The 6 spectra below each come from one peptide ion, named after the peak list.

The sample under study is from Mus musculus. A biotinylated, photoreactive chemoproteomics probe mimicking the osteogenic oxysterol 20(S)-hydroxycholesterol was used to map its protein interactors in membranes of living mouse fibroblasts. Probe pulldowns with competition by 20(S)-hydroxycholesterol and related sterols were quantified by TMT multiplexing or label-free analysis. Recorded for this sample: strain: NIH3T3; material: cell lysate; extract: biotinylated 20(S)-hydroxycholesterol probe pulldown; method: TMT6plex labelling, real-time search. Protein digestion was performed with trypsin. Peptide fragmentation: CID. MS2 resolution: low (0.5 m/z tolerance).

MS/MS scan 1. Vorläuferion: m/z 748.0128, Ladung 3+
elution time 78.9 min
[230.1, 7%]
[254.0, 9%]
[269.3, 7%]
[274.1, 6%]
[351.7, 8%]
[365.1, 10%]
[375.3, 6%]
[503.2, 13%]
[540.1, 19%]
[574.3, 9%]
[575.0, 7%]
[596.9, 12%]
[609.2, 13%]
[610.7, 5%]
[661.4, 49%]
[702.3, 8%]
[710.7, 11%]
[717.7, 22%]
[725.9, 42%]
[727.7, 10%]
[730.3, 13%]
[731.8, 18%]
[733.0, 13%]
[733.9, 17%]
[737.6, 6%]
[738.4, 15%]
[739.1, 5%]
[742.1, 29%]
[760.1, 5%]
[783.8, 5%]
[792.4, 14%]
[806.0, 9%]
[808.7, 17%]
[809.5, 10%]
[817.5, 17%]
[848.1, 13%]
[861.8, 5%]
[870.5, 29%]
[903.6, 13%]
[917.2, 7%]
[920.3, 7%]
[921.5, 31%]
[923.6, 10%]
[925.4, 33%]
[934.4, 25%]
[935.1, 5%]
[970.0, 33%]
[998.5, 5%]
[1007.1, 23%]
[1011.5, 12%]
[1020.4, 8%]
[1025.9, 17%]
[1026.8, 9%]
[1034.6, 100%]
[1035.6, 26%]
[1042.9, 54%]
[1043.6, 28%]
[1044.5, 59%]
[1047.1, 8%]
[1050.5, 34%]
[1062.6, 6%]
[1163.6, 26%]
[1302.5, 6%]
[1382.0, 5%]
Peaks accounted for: 375.3 = y(3) +AER | 503.2 = y(4) +Q | 792.4 = y(6) +C[Carbamidomethyl]E | 921.5 = y(7) +E | 1050.5 = y(8) +E | 1163.6 = y(9) +I | 817.5 = y(13)^2+ | 925.4 = y(15)^2+ +SE | 609.2 = b(3) +[TMT6plex]-YSE | 738.4 = b(4) +E | 923.6 = b(6) +AN | 596.9 = b(8)^2+ +RI | 661.4 = b(9)^2+ +E | 725.9 = b(10)^2+ +E | 806.0 = b(11)^2+ +C[Carbamidomethyl] | 870.5 = b(12)^2+ +E | 934.4 = b(13)^2+ +Q | 970.0 = b(14)^2+ +A | 1034.6 = b(15)^2+ +E | 808.7 = y(13)-H2O^2+ | 1062.6 = b(7)-NH3 | 742.1 = precursor-H2O^3+
ID: [TMT6plex]-YSEEANRIEEC[Carbamidomethyl]EQAER - 0.99
Chemical formula: C88[13C]4H145N26[15N]O36S
Monoisotopic mass: 2241.0171 Da
Order not fixed by the main ion series: S2-E3, A5-N6

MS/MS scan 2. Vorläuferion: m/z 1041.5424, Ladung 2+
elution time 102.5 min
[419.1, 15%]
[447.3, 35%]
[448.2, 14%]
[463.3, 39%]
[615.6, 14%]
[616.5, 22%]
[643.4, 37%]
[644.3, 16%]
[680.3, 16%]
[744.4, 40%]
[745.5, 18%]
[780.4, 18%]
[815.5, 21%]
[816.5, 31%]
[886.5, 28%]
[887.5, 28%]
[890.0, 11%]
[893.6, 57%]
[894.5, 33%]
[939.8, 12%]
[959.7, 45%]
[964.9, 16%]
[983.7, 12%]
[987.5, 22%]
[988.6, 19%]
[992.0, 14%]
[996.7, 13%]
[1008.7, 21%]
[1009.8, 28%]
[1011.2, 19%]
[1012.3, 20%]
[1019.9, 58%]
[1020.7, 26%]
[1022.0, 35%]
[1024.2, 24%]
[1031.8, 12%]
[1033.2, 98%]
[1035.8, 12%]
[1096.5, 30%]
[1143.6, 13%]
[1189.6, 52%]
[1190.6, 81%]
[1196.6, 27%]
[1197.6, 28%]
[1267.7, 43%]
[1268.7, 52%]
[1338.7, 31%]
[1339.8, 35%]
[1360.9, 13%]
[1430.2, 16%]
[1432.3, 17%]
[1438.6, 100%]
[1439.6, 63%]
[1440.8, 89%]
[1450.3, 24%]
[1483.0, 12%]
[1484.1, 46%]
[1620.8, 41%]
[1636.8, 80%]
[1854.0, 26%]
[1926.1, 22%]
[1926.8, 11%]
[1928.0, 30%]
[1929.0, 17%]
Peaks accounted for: 463.3 = y(2) +SK[TMT6plex] | 780.4 = y(5) +TSE | 893.6 = y(6) +L | 1008.7 = y(7) +D | 1196.6 = y(9) +TS | 1267.7 = y(10) +A | 1338.7 = y(11) +A | 447.3 = b(2) +[TMT6plex]-GC[Carbamidomethyl] | 643.4 = b(4) +PV | 744.4 = b(5) +T | 815.5 = b(6) +A | 886.5 = b(7) +A | 987.5 = b(8) +T | 1189.6 = b(10) +SD | 419.1 = a(2) | 448.2 = b(2) iso1 | 644.3 = b(4) iso1 | 745.5 = b(5) iso1 | 894.5 = y(6) iso1
ID: [TMT6plex]-GC[Carbamidomethyl]PVTAATSDLTSESK[TMT6plex] - 0.99
Chemical formula: C81[13C]8H150N20[15N]2O32S
Monoisotopic mass: 2081.0716 Da
Order not fixed by the main ion series: G1-C2, P3-V4, T12-E14, S15-K16

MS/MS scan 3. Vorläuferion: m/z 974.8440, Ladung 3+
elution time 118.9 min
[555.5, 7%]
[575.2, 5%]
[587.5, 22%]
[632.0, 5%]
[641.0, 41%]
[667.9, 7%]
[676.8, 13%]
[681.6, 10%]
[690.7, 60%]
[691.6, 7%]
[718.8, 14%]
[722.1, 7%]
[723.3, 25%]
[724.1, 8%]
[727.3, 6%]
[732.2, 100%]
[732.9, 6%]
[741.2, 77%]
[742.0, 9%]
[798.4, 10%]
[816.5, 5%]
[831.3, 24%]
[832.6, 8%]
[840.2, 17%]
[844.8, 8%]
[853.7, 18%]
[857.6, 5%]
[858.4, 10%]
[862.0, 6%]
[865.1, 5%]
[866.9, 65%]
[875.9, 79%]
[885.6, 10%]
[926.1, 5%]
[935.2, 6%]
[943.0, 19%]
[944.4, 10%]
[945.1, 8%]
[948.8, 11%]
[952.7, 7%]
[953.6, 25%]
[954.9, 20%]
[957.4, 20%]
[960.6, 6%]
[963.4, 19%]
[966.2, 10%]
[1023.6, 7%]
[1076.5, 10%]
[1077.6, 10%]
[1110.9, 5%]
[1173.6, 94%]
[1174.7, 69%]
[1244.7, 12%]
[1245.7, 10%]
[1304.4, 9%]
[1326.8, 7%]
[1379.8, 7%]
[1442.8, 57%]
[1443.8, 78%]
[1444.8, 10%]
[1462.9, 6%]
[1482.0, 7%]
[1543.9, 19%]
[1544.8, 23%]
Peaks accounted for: 575.2 = y(5) | 816.5 = y(7) +LQ | 1076.5 = y(9) +PY | 1173.6 = y(10) +P | 587.5 = y(10)^2+ | 1244.7 = y(11) +A | 1442.8 = y(13) +PT | 722.1 = y(13)^2+ | 1543.9 = y(14) +T | 885.6 = b(7) | 555.5 = b(9)^2+ +HS | 641.0 = b(11)^2+ +GN | 1379.8 = b(12) +V | 690.7 = b(12)^2+ | 741.2 = b(13)^2+ +T | 840.2 = b(15)^2+ +PT | 875.9 = b(16)^2+ +A | 1110.9 = b(20)^2+ | 1462.9 = b(13)-H2O | 732.2 = b(13)-H2O^2+ | 857.6 = a(7) | 798.4 = b(6) or y(7)-H2O | 831.3 = b(15)-H2O^2+ or y(24)-H2O^3+ | 1245.7 = y(11) iso1 | 1544.8 = y(14) iso1
ID: [TMT6plex]-SPLLSASHSGNVTPTAPPYLQESSPR - 0.99
Chemical formula: C125[13C]4H205N34[15N]O42
Monoisotopic mass: 2921.5086 Da
Order not fixed by the main ion series: S1-S7, H8-S9, G10-N11, P14-T15, P18-Y19, E22-R26

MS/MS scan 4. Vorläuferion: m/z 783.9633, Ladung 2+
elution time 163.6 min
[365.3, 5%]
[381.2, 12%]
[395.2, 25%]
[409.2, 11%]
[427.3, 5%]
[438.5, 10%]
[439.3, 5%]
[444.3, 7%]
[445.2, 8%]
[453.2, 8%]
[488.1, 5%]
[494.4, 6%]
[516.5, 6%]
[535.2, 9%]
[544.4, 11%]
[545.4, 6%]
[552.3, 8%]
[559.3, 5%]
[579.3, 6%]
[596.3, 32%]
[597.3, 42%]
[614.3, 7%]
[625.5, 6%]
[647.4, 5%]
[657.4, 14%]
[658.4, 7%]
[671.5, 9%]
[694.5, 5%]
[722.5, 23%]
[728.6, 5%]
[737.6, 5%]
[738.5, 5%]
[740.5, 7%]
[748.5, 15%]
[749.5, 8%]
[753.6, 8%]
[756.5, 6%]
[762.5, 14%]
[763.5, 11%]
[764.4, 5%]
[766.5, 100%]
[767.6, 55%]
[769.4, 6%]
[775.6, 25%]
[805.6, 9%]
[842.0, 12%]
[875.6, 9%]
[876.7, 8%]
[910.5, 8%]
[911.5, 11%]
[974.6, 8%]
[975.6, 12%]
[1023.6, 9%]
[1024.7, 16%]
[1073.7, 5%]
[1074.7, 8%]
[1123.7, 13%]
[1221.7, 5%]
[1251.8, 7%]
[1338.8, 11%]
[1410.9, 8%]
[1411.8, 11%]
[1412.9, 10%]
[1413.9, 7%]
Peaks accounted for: 494.4 = y(4) | 910.5 = y(8) | 1023.6 = y(9) +L | 445.2 = b(2) +[TMT6plex]-SQ | 544.4 = b(3) +V | 657.4 = b(4) +L | 875.6 = b(6) +FA | 974.6 = b(7) +V | 1073.7 = b(8) +V | 427.3 = b(2)-H2O | 516.5 = a(3) | 658.4 = b(4) iso1
ID: [TMT6plex]-SQVLFAVVFTAR - 0.90
Chemical formula: C71[13C]4H120N17[15N]O18
Monoisotopic mass: 1565.9133 Da
Order not fixed by the main ion series: S1-Q2, F5-A6, F9-R12

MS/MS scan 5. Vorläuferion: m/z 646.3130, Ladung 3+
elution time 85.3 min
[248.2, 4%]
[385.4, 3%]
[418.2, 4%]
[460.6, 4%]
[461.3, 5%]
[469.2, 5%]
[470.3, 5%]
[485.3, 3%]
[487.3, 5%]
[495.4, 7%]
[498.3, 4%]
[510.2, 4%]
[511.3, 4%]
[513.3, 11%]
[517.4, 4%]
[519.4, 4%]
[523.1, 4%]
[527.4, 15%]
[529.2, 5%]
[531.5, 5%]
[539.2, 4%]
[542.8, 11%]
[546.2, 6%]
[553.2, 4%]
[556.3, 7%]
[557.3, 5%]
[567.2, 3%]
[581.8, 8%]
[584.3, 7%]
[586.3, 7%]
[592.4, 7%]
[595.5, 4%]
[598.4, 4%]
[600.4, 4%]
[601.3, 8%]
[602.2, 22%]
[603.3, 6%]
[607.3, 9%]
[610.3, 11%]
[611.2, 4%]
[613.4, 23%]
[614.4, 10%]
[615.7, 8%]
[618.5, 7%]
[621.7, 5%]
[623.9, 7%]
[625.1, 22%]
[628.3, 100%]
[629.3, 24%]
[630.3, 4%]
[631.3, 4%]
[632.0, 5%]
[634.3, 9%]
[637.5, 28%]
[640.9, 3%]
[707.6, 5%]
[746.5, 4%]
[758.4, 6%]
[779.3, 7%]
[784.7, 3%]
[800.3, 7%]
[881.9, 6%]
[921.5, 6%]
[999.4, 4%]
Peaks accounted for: 523.1 = y(4) | 610.3 = y(5) +S | 517.4 = b(3) +[TMT6plex]-ASE | 758.4 = b(5) +QI | 921.5 = b(6) +Y | 542.8 = b(7)^2+ +Y | 607.3 = b(8)^2+ +E | 628.3 = b(4)-NH3 | 611.2 = y(5) iso1 | 629.3 = b(4)-NH3 iso1
ID: [TMT6plex]-ASEQIYYENSQGYR - 0.90
Chemical formula: C82[13C]4H126N21[15N]O29
Monoisotopic mass: 1935.9166 Da
Order not fixed by the main ion series: A1-E3, Q4-I5, Q11-R14

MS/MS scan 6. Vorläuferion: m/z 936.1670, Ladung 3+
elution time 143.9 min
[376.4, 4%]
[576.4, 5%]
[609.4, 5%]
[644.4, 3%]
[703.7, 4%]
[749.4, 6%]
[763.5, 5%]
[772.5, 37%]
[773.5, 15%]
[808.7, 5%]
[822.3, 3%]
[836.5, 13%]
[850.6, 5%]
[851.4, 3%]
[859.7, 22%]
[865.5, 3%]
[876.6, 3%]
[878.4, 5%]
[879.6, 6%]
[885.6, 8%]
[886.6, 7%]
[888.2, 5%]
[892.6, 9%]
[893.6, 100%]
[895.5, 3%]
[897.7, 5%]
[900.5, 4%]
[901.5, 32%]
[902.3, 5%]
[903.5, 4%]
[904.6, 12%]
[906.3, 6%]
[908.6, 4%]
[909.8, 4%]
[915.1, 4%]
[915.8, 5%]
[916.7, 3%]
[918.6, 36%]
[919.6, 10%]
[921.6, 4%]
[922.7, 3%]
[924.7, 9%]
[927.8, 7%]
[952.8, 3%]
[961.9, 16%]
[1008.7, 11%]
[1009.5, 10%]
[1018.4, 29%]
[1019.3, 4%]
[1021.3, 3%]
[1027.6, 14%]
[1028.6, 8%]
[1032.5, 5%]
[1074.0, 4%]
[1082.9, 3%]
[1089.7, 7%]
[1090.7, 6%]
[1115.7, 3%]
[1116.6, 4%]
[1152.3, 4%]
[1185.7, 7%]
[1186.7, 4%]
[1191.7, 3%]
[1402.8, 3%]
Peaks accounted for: 376.4 = y(1) +K[TMT6plex] | 576.4 = y(3) +AE | 772.5 = y(5) +PV | 885.6 = y(6) +L | 1089.7 = y(8) +GF | 1027.6 = b(7) | 1185.7 = b(9) +SA | 859.7 = b(14)^2+ | 961.9 = b(16)^2+ +GF | 1018.4 = b(17)^2+ +L | 900.5 = a(6) | 773.5 = y(5) iso1 | 1028.6 = b(7) iso1 | 1186.7 = b(9) iso1
ID: [TMT6plex]-VDQNELVSASESQTGFLPVAEK[TMT6plex] - 0.90
Chemical formula: C117[13C]8H202N28[15N]2O42
Monoisotopic mass: 2805.4802 Da
Order not fixed by the main ion series: V1-V7, S8-A9, S10-T14, G15-F16, P18-V19, A20-E21